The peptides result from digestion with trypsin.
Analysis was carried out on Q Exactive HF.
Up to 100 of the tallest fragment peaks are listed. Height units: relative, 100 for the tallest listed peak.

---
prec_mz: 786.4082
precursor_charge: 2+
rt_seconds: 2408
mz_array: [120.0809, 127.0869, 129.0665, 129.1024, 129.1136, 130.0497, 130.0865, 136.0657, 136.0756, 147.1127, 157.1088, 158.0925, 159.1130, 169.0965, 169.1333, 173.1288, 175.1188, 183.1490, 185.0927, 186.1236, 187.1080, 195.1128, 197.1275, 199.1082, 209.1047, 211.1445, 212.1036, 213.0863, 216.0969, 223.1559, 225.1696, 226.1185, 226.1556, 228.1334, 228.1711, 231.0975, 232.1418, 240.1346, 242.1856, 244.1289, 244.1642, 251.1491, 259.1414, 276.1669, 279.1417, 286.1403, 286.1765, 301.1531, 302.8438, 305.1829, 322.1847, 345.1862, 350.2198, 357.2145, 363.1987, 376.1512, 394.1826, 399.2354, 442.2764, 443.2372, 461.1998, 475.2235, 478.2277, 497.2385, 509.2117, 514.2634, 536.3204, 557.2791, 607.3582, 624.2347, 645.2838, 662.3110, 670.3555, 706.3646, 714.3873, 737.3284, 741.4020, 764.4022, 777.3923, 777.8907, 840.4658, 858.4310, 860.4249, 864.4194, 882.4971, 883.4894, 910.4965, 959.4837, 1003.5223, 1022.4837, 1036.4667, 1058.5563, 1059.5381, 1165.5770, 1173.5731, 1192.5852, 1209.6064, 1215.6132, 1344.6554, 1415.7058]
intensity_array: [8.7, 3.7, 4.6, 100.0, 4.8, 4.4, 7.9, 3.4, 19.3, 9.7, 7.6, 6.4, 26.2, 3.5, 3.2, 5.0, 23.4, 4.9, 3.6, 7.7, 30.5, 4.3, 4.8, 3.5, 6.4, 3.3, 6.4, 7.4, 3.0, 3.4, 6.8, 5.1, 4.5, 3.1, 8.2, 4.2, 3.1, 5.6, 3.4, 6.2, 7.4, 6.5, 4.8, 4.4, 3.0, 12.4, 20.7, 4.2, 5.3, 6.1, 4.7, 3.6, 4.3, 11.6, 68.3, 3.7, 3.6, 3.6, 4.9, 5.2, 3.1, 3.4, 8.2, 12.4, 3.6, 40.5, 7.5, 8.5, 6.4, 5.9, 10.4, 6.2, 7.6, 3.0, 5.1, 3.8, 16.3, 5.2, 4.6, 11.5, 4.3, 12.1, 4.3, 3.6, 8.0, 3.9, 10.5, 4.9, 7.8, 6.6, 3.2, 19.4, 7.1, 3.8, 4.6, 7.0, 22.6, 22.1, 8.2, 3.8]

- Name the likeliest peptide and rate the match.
  VKEPDYVAINPNGR
Conf.: 90%
Runners-up: none

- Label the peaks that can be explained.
  - immonium R, 129.11
- immonium Y, 136.08
- y1-H2O+, 157.11
- y1-NH3+, 158.09
- y1+, 175.12
- b2-NH3+, 211.14
- b2+, 228.17
- y2+, 232.14
- b3+, 357.21
- internal PDY, 376.15
- y4+, 443.24
- y5+, 557.28
- y7+, 741.40
- y8+, 840.47
- y9+, 1003.52
- b11-NH3+, 1209.61
- y11+, 1215.61
- y12+, 1344.66

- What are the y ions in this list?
  y1, y2, y4, y5, y7, y8, y9, y11 and y12.

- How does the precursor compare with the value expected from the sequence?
  The error is -5.4 ppm, given a calculated m/z of 786.4125.

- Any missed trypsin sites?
  The sequence shows 1: after K2.